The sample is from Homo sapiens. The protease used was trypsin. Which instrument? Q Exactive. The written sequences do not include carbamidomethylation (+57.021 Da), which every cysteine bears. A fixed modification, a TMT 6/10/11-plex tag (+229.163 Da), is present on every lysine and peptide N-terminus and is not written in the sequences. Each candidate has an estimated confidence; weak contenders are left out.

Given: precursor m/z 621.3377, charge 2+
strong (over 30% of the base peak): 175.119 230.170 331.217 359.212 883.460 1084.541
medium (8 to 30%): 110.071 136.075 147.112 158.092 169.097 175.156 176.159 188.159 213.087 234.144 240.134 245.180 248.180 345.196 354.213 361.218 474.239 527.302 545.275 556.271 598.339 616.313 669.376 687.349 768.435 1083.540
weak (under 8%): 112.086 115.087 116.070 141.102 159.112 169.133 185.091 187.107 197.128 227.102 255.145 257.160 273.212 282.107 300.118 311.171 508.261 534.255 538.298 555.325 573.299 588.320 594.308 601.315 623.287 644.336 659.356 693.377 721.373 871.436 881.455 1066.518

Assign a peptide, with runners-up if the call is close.
EPAAAPDSVR
Probability correct: 0.99

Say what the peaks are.
112.086 -> immonium R-NH3, 158.092 -> y1-NH3+, 175.119 -> y1+, 230.170 -> whole tag, 240.134 -> PAA internal, 257.160 -> y2-NH3+, 282.107 -> PDS-H2O internal, 300.118 -> PDS internal, 311.171 -> PAAA internal, 331.217 -> a1+, 359.212 -> b1+, 361.218 -> y3+, 527.302 -> b3+, 556.271 -> y5-NH3+, 573.299 -> y5+, 598.339 -> b4+, 644.336 -> y6+, 669.376 -> b5+, 881.455 -> b7+, 883.460 -> y9+

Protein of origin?
TAF6-like RNA polymerase II p300/CBP-associated factor-associated factor 65 kDa subunit 6L (TAF6L, Q9Y6J9), residues 474 to 483.

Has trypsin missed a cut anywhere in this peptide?
Zero missed sites.